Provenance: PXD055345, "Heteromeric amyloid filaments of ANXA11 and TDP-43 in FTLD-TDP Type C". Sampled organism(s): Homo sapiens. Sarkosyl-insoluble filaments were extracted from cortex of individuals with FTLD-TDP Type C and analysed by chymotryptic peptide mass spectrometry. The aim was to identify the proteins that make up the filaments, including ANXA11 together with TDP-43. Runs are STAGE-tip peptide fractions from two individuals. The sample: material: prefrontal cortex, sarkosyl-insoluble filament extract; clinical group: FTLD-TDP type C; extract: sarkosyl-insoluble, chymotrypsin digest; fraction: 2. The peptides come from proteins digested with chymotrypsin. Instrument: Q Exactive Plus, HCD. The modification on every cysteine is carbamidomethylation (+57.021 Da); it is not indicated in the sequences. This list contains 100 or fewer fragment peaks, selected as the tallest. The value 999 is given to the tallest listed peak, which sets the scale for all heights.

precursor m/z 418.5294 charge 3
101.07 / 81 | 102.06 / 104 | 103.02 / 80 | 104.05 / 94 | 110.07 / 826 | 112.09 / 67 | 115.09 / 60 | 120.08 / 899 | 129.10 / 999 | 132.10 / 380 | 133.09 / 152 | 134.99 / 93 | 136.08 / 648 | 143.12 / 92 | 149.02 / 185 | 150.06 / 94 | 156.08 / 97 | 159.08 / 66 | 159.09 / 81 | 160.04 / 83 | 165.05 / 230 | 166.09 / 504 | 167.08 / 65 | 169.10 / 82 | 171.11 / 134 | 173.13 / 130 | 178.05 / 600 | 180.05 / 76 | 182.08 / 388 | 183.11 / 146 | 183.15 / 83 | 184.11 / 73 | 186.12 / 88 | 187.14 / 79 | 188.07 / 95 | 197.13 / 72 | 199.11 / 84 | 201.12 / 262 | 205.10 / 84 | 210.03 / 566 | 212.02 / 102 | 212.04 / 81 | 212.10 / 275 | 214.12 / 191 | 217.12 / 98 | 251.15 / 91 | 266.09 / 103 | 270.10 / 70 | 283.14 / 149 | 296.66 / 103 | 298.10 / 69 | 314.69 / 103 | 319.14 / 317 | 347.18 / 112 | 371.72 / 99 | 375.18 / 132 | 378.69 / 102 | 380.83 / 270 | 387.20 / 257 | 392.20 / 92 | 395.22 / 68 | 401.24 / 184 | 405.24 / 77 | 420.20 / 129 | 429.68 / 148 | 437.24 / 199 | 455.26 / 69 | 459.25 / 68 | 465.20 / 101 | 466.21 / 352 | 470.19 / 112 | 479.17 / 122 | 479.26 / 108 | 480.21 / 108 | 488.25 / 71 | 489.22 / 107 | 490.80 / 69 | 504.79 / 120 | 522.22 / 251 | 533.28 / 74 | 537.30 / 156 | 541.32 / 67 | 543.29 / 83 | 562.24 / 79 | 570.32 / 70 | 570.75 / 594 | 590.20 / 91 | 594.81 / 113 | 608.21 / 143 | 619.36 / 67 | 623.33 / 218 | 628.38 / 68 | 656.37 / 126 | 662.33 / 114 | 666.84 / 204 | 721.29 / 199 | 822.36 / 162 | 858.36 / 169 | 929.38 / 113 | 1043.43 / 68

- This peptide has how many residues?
  10 residues.

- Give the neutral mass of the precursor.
  The expression (m/z − 1.00728) × 3 evaluates to 1252.566 Da.

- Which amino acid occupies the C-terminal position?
  That is tyrosine (Y).

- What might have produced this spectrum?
  LPNAHLECHY
Match probability: 0.99
Next best: -

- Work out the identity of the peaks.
  182.08 y1 | 319.14 y2 | 479.17 y3 | 608.21 y4 | 721.29 y5 | 858.36 y6 | 429.68 y6 2+ | 929.38 y7 | 465.20 y7 2+ | 1043.43 y8 | 522.22 y8 2+ | 570.75 y9 2+ | 380.83 y9 3+ | 533.28 b5 | 590.20 y4-H2O | 562.24 y9-NH3 2+ | 183.15 a2 | 283.14 int(PNA) | 420.20 int(PNAH) | 662.33 int(PNAHLE) | 102.06 immonium E | 110.07 immonium H | 136.08 immonium Y